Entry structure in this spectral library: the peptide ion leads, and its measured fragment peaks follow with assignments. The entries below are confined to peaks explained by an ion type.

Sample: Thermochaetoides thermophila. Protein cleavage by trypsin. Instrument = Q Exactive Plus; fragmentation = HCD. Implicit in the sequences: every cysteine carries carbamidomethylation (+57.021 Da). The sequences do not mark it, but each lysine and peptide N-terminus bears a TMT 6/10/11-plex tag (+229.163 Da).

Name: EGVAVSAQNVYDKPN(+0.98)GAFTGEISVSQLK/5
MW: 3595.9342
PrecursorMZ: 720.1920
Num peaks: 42
120.080 8 Imm-F
136.075 18 Imm-Y
159.076 13 SA internal
159.112 7 VS-CO internal
187.107 7 VS internal
200.102 7 AQ internal
216.097 9 SQ internal
230.170 50 intact tag
243.108 11 QN internal
287.134 10 SAQ internal
288.118 6 TGE internal
359.211 6 b1
376.274 100 y1
401.177 6 SAQN internal
473.291 11 DK internal
489.359 83 y2
515.302 33 b3
586.338 81 b4
600.390 9 y3-NH3
617.417 38 y3
636.355 21 YDK internal
657.415 6 a5
685.408 77 b5
687.423 12 y4-NH3
704.449 90 y4
754.429 30 b6-H2O
772.438 44 b6
803.520 15 y5
825.466 11 b7-H2O
843.475 28 b7
889.483 9 y15++
889.984 11 y15++ iso1
890.553 32 y6
901.988 13 b13-NH3++
910.501 39 b13++
971.531 18 b8
1003.633 6 y7
1016.539 7 b15++
1085.579 17 b9
1184.647 9 b10
1297.665 7 b21++
1462.746 6 b12
Confidence: fairly high, 95%